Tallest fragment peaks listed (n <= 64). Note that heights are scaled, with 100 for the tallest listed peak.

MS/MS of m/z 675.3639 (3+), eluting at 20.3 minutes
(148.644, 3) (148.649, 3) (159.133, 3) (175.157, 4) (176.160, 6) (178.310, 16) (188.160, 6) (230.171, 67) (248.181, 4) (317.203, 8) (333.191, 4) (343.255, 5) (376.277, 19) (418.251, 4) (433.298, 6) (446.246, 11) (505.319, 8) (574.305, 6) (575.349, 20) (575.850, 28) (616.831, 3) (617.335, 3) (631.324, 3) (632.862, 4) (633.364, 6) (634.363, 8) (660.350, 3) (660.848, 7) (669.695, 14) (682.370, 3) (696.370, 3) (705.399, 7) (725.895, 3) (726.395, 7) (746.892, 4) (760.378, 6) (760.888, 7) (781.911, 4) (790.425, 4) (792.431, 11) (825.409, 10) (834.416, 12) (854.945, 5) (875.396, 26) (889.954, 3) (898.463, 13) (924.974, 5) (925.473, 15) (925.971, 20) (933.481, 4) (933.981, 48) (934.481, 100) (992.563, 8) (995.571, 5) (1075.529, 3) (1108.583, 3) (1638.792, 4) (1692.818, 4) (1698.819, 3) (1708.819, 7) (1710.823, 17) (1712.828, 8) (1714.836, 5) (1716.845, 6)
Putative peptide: (tmt)-SEQGEDK(tmt)SAEEK(tmt)
Match confidence: 0.99
Mods: a TMT 6/10/11-plex tag on the N-terminus, a TMT 6/10/11-plex tag on K7 and a TMT 6/10/11-plex tag on K12; Theoretical neutral mass: 2023.0678 Da; Measured neutral mass: 2023.070 Da; Residues the ladder does not order: none
Fragment matches: 230.171 -> tag ion | 317.203 -> b1 | 376.277 -> y1 | 418.251 -> a2 | 446.246 -> b2 | 505.319 -> y2 | 574.305 -> b3 | 575.349 -> y6++ | 575.850 -> y6++ iso1 | 616.831 -> b7++ | 617.335 -> y3-NH3 | 631.324 -> b4 | 632.862 -> y7++ | 634.363 -> y3 | 660.350 -> b8++ | 669.695 -> precursor-NH3+++ | 705.399 -> y4 | 725.895 -> y9++ | 792.431 -> y5 | 875.396 -> b6

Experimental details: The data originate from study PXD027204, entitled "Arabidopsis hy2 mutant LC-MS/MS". The origin of the sample is Arabidopsis thaliana. Recorded for this sample: strain: Col-4; material: seedlings; genotype: wild type; medium: half-strength Murashige and Skoog, 1% sucrose, agar; fraction: 5. Protease used: trypsin. Mass spectrometer Orbitrap Fusion Lumos, fragmentation HCD.